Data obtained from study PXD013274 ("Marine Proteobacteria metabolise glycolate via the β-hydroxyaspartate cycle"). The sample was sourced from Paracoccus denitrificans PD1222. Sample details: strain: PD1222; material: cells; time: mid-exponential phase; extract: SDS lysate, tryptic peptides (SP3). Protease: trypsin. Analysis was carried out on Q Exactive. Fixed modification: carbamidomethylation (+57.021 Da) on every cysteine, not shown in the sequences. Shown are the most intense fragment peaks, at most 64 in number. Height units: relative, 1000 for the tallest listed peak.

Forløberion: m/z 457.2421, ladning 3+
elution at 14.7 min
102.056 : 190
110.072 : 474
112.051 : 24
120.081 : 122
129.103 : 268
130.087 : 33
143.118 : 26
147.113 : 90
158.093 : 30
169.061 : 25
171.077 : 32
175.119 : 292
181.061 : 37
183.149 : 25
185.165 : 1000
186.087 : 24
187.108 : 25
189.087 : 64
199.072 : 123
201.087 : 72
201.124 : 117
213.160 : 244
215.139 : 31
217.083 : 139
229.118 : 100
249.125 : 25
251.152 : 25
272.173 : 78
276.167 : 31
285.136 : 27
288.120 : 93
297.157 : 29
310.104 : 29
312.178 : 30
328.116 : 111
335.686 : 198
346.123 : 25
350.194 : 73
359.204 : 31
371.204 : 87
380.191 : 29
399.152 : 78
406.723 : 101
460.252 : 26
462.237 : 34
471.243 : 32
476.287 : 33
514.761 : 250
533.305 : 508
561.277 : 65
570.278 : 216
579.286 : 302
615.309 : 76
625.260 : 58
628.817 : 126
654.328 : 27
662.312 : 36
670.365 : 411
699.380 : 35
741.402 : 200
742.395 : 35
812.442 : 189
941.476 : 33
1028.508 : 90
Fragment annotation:
m/z 175.119: y1
m/z 276.167: y2
m/z 476.287: y4
m/z 533.305: y5
m/z 670.365: y6
m/z 335.686: y6 2+
m/z 741.402: y7
m/z 371.204: y7 2+
m/z 812.442: y8
m/z 406.723: y8 2+
m/z 941.476: y9
m/z 471.243: y9 2+
m/z 1028.508: y10
m/z 514.761: y10 2+
m/z 579.286: y11 2+
m/z 628.817: y12 2+
m/z 213.160: b2
m/z 158.093: y1-NH3
m/z 462.237: y9-H2O 2+
m/z 570.278: y11-H2O 2+
m/z 185.165: a2
m/z 189.087: int ES-CO
m/z 199.072: int ES-H2O
m/z 201.087: int EA
m/z 201.124: int TV
m/z 217.083: int ES
m/z 229.118: int VE
m/z 288.120: int SEA
m/z 328.116: int ESE-H2O
m/z 346.123: int ESE
m/z 102.056: Imm-E
m/z 110.072: Imm-H
First choice: IVESEAAHGTVTR
Chance of being right: 0.99
Other possibilities: -
Modifications: none; Formula: C57H96N18O21; Matched intensity: 79%; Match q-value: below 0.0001; Source protein: Isocitrate dehydrogenase [NADP] (Pden_2961, A1B6A1); Species: Paracoccus denitrificans